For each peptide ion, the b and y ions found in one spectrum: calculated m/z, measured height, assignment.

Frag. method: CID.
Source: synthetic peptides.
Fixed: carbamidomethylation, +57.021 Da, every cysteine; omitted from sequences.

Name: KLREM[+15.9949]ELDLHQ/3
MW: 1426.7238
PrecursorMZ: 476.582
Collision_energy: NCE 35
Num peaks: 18
147.076 11 y1+
242.186 1 b2+
284.135 4 y2+
397.219 52 y3+
398.287 12 b3+
402.208 3 b6++
451.208 4 y7++
458.750 10 b7++
512.246 7 y4+
516.263 62 b8++
527.330 2 b4+
572.805 11 b9++
593.780 8 y9++
625.330 5 y5+
641.335 100 b10++
650.322 37 y10++
754.373 2 y6+
1144.603 2 b9+

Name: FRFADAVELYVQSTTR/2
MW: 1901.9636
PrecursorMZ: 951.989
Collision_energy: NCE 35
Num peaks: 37
304.177 3 b2+
377.214 1 y3+
451.245 2 b3+
464.246 3 y4+
468.732 1 b8++
484.264 1 y8++
522.282 3 b4+
525.274 2 b9++
548.785 4 y9++
592.305 6 y5+
598.320 1 y10++
633.838 2 y11++
637.309 66 b5+
656.340 2 b11++
691.373 11 y6+
708.346 6 b6+
720.370 5 b12++
726.870 2 y13++
763.886 30 b13++
807.415 5 b7+
854.437 13 y7+
864.933 7 b15++
878.455 9 y15++
936.457 18 b8+
967.521 16 y8+
1049.542 8 b9+
1096.563 12 y9+
1195.632 10 y10+
1212.605 6 b10+
1266.669 100 y11+
1311.673 6 b11+
1381.696 9 y12+
1439.732 6 b12+
1452.733 7 y13+
1526.764 2 b13+
1599.801 11 y14+
1728.859 2 b15+

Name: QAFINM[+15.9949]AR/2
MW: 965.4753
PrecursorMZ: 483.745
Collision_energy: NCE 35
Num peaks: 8
200.103 6 b2+
246.156 18 y2+
347.171 6 b3+
384.197 35 y6++
393.191 18 y3+
507.234 100 y4+
620.318 24 y5+
767.387 24 y6+

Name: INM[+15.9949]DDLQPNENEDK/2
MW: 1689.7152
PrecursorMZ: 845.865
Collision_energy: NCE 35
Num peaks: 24
262.140 12 y2+
375.170 8 b3+
391.182 8 y3+
487.215 8 y8++
490.197 25 b4+
505.225 70 y4+
601.270 10 y10++
605.224 67 b5+
634.268 43 y5+
718.308 77 b6+
732.301 50 y12++
748.311 35 y6+
789.323 48 y13++
943.419 8 b8+
973.422 100 y8+
1057.462 10 b9+
1086.506 58 y9+
1186.505 32 b10+
1201.533 38 y10+
1300.547 8 b11+
1316.560 40 y11+
1429.590 15 b12+
1463.595 10 y12+
1544.617 18 b13+

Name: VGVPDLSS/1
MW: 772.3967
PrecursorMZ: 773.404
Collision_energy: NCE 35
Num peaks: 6
468.245 4 b5+
518.246 100 y5+
581.329 39 b6+
617.314 6 y6+
668.361 27 b7+
674.336 1 y7+

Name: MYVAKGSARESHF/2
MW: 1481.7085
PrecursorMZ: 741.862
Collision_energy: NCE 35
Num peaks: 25
295.111 19 b2+
303.145 4 y2+
390.177 5 y3+
394.180 23 b3+
445.709 1 y8++
465.217 8 b4+
509.757 9 y9++
519.220 3 y4+
545.275 19 y10++
593.312 4 b5+
594.810 30 y11++
650.333 22 b6+
659.322 98 b12++
675.321 6 y5+
676.341 8 y12++
746.358 1 y6+
808.402 1 b8+
833.390 14 y7+
890.411 100 y8+
964.503 5 b9+
1018.506 29 y9+
1089.544 24 y10+
1093.546 14 b10+
1180.578 7 b11+
1188.612 6 y11+

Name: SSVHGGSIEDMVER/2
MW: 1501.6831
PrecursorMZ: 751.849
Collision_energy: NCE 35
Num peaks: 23
304.162 1 y2+
403.230 2 y3+
411.199 11 b4+
468.220 6 b5+
525.242 3 b6+
534.270 22 y4+
612.274 3 b7+
615.283 100 y11++
649.297 9 y5+
664.793 11 b13++
708.333 4 y13++
725.358 4 b8+
778.340 11 y6+
854.400 5 b9+
891.424 10 y7+
969.427 14 b10+
978.456 10 y8+
1035.478 27 y9+
1092.499 88 y10+
1100.468 3 b11+
1199.536 3 b12+
1229.558 9 y11+
1328.626 4 y12+

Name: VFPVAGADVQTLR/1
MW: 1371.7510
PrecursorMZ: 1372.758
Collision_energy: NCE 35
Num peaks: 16
517.309 3 y4+
571.324 1 b6+
616.378 100 y5+
642.361 2 b7+
731.405 6 y6+
757.388 4 b8+
802.442 1 y7+
856.456 5 b9+
859.463 5 y8+
930.500 7 y9+
984.515 3 b10+
1029.569 1 y10+
1085.563 2 b11+
1126.621 16 y11+
1198.647 3 b12+
1273.690 2 y12+

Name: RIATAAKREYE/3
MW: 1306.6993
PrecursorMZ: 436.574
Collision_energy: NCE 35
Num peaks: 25
135.600 10 b2++
148.060 21 y1+
221.642 4 b4++
270.192 4 b2+
292.679 4 b6++
298.637 4 y4++
311.124 32 y2+
341.230 23 b3+
356.727 7 b7++
362.685 32 y5++
398.203 82 y6++
442.277 21 b4+
484.246 7 y8++
499.299 51 b9++
513.314 90 b5+
519.764 13 y9++
576.306 14 y10++
580.830 100 b10++
584.352 44 b6+
596.267 56 y4+
712.446 3 b7+
724.362 39 y5+
795.400 25 y6+
866.437 6 y7+
1038.521 3 y9+

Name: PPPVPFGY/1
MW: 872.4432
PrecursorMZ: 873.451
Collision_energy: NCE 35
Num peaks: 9
386.171 3 y3+
391.234 47 b4+
483.224 85 y4+
488.287 1 b5+
582.292 3 y5+
635.355 4 b6+
679.345 30 y6+
692.377 11 b7+
776.398 100 y7+